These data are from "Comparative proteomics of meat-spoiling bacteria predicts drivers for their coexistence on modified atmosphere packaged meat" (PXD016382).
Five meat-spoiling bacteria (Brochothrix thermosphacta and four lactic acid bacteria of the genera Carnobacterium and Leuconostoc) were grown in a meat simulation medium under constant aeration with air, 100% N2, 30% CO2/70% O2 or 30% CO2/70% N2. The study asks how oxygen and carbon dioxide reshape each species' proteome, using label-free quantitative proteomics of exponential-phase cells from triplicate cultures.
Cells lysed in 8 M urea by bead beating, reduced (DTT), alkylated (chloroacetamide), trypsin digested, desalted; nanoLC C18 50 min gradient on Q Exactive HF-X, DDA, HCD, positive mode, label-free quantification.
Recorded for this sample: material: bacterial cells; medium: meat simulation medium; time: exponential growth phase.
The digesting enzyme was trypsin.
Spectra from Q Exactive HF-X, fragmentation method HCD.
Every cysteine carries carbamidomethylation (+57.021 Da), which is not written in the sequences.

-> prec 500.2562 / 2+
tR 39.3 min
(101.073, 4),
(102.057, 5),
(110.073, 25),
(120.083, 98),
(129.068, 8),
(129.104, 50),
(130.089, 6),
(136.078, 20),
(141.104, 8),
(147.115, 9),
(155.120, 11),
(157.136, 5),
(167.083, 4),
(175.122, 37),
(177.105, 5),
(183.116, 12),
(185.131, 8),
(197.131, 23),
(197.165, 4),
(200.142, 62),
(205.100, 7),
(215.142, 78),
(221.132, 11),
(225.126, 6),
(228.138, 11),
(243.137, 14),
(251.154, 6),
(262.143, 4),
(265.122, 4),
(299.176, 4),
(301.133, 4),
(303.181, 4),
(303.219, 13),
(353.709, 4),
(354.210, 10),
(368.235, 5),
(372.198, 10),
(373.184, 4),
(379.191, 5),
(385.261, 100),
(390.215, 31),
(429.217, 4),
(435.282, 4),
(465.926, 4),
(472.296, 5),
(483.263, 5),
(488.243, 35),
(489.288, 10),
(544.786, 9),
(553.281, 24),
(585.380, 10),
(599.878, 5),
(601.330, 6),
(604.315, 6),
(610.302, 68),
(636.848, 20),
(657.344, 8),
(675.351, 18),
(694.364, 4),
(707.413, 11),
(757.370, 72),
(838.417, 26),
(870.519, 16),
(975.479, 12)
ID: EIFGYSQR [0.99]
Formula: C45H66N12O14 | Calculated monoisotopic mass: 998.4821 Da | Cleavages seen: 6 of 7 | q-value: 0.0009 | Source protein: L-serine dehydratase (sdaAA, A0A1D2LXS2) | Position in protein: 287-294 | Species: Brochothrix thermosphacta | Order not shown by the fragments: E1-I2
Labelled peaks: 120.083 F immonium, 215.142 a2, 757.370 y6, 610.302 y5, 175.122 y1, 390.215 y3, 553.281 y4, 136.078 Y immonium, 243.137 b2, 372.198 b3-H2O, 205.100 internal-FG, 225.126 b2-H2O, 379.191 y6++, 177.105 internal-FG-CO, 102.057 a1, 429.217 b4-H2O, 303.181 y2, 101.073 Q immonium, 373.184 y3-NH3